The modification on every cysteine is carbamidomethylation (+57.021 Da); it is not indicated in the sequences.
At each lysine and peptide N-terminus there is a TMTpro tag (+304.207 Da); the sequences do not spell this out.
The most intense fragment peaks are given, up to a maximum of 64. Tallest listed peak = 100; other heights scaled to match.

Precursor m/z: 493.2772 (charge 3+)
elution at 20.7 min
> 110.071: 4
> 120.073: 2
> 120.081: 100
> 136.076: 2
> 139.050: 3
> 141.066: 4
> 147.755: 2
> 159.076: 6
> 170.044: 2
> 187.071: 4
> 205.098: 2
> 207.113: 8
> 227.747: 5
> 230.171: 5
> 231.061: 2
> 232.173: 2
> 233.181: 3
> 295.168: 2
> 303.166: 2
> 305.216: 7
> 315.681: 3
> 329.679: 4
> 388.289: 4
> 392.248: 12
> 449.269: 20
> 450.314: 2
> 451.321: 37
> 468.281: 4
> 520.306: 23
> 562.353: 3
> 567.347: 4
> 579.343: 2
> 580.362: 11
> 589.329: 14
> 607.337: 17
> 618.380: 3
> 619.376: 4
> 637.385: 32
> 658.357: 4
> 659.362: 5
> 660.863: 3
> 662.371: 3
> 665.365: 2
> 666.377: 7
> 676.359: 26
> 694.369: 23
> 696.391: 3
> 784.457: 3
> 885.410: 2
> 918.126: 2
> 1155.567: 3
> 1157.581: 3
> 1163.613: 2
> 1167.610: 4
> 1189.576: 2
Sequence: SGASSFGEK [confident, 99%]
Theoretical neutral mass: 1476.8070 Da; Intensity explained: 77%; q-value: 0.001; Protein's organism: Homo sapiens; Observed mass: 1476.810 Da; Stretches of unproven order: none
Explained peaks: 120.081 imm F, 451.321 y1, 637.385 y3, 676.359 b5-H2O, 694.369 b5, 520.306 b3, 449.269 b2, 607.337 b4, 589.329 b4-H2O, 392.248 b1, 580.362 y2, 666.377 a5, 305.216 whole tag, 159.076 internal-AS, 619.376 y3-H2O, 187.071 internal-GE, 141.066 internal-AS-H2O, 784.457 y4, 562.353 y2-H2O, 205.098 internal-FG, 579.343 a4

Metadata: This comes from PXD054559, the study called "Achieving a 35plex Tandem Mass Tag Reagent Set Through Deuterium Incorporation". The sample was prepared from Homo sapiens. Conditions of this sample: material: cells. Proteolysis was carried out with trypsin. MS2 fragmentation method: HCD.